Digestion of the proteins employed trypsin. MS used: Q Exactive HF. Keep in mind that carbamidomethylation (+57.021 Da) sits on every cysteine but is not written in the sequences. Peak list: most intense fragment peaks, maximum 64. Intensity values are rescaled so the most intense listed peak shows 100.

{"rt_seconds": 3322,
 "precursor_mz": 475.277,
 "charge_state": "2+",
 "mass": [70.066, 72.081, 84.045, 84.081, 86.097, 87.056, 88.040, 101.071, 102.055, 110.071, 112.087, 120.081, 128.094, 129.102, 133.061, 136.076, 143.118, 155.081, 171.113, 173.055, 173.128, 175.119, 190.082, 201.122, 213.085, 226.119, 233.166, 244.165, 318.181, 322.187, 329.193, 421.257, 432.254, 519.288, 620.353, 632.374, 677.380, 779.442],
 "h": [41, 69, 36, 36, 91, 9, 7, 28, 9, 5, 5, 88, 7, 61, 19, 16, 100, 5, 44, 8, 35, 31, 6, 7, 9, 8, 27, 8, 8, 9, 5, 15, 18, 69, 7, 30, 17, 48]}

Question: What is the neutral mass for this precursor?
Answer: In daltons, 948.539, from (m/z − 1.00728) × 2.

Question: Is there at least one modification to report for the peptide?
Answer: No, none.

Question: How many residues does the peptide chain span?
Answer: The peptide is 9 residues long.

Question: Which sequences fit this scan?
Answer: AVFLSIGSR
Assignment confidence: almost certain, 99%

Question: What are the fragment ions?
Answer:
143.12,a2
86.10,imm L/I
120.08,imm F
72.08,imm V
519.29,y5
779.44,y7
171.11,b2
173.13,int(LS-CO)
175.12,y1
632.37,y6
432.25,y4
318.18,b3
201.12,int(LS)
112.09,imm R-NH3

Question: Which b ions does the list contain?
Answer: b2 and b3.

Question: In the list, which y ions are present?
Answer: y1, y4, y5, y6 and y7.

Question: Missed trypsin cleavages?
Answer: No, none.

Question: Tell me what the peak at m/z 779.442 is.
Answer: You are looking at y7 at m/z 779.442, which corresponds to the last 7 residues (FLSIGSR), charge 1+.